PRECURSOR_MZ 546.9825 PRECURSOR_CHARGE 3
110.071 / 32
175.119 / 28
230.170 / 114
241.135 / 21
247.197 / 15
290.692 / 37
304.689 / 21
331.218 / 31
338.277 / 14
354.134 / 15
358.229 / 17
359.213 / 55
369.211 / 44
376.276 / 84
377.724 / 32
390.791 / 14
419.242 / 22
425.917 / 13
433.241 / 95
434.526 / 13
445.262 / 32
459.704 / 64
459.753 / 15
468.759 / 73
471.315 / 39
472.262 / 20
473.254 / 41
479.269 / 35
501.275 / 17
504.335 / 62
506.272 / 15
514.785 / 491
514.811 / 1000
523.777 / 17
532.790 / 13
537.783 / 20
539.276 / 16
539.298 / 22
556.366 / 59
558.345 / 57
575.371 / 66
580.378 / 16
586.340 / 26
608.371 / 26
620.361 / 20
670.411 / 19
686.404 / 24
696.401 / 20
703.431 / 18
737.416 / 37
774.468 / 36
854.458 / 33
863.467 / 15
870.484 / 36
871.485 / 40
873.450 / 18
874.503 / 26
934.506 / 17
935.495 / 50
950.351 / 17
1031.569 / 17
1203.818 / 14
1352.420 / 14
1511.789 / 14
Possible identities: {"[+229.1629]-QLHEQAQAQK[+229.1629]": 0.99}
Chemical formula: C65[13C]8H121N19[15N]2O21; Cleavages seen: 9 of 9; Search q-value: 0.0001; Protein: SH3 domain-containing protein (CTTN, A0ABI8AHD7); Species: Felis catus; Neutral mass: 1637.926 Da
Ions assigned:
- 376.28: y1
- 504.34: y2
- 575.37: y3
- 703.43: y4
- 774.47: y5
- 1031.57: y7
- 358.23: b1
- 471.32: b2
- 608.37: b3
- 304.69: b3²⁺
- 737.42: b4
- 369.21: b4²⁺
- 433.24: b5²⁺
- 468.76: b6²⁺
- 532.79: b7²⁺
- 558.35: y3-NH3
- 686.40: y4-NH3
- 459.75: b6-H2O²⁺
- 580.38: a3
- 110.07: H immonium
- 230.17: intact tag

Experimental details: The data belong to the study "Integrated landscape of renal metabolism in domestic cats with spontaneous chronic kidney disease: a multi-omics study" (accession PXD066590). Sampled organism(s): Felis catus. The sample: material: kidney medulla. Proteolysis was carried out with trypsin. Instrument used: Orbitrap Fusion Lumos.